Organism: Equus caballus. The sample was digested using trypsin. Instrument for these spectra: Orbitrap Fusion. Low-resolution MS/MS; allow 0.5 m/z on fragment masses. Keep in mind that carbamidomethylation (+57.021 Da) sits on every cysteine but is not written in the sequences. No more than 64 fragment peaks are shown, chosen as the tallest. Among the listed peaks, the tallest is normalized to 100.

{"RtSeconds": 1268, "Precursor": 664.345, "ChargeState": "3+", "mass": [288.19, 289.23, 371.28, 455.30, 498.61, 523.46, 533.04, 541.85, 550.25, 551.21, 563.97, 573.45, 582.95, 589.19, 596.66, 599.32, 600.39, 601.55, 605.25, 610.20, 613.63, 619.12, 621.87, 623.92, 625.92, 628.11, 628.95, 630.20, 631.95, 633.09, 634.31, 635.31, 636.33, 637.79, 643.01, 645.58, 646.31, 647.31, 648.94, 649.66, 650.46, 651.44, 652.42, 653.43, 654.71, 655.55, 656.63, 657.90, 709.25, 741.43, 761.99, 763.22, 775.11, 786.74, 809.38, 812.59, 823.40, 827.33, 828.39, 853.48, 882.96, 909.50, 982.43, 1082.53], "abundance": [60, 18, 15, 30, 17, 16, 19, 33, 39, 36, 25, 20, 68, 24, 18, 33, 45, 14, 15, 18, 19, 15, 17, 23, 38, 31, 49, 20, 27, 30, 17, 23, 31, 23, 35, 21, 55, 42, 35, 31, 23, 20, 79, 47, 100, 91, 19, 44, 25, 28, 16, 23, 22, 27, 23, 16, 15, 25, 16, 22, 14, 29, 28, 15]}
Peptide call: EESREPVPASPAPAGVEIR
Confidence in the match: confident, 99%
Modifications: none; Matched intensity: 23%; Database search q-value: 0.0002; Source protein: Dihydropyrimidinase like 3 (DPYSL3, A0A9L0SCI0); Location: 93-111; Organism: Equus caballus; Neutral mass: 1990.013 Da
Annotation: y2 at 288.19; y7^2 at 371.28; y9^2 at 455.30; b9^2 or y10^2 at 498.61; b10^2 at 541.85; y5 at 573.45; y12^2 at 582.95; b12^2 at 625.92; y7 at 741.43; b7-18 at 809.38; y8 at 812.59; y16^2 at 823.40; b7 at 827.33; b7+i at 828.39; y9 at 909.50; b10 at 1082.53